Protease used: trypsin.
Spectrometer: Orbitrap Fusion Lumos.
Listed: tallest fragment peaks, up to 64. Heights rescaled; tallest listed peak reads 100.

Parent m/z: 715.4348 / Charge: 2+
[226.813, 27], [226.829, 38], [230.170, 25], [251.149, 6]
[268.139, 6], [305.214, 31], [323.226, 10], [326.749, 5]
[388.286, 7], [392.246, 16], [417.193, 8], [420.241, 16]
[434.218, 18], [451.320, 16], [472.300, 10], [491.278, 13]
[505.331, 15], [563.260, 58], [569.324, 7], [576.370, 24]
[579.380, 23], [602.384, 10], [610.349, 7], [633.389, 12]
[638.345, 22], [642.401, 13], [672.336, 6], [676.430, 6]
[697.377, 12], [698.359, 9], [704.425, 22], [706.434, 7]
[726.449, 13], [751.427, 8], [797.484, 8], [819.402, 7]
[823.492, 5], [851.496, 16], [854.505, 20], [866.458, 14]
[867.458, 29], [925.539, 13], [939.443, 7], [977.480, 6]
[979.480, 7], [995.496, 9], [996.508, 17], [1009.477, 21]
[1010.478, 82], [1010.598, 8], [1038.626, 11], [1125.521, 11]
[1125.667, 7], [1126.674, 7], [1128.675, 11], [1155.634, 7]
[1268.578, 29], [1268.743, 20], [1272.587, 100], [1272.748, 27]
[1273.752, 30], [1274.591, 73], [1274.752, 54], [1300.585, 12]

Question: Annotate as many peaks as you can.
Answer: 579.380 [y2]; 726.449 [y3]; 797.484 [y4]; 854.505 [y5]; 925.539 [y6]; 1038.626 [y7]; 392.246 [b1]; 505.331 [b2]; 576.370 [b3]; 633.389 [b4]; 704.425 [b5]; 851.496 [b6]; 642.401 [b7++]; 676.430 [a5]; 706.434 [parent-H2O++]; 305.214 [intact tag]

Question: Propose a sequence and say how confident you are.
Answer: [TMTpro]-SLAGAFK[TMTpro]Q
ID confidence: near certain
Other possibilities: none
Probable second peptide in the scan: [TMTpro]-DAFIDEMQR, 2+, precursor 714.86. Ions: 434.218 [y3]; 491.278 [b2]; 563.260 [y4]; 638.345 [b3]; 751.427 [b4]; 866.458 [b5]; 995.496 [b6]; 1009.477 [y8]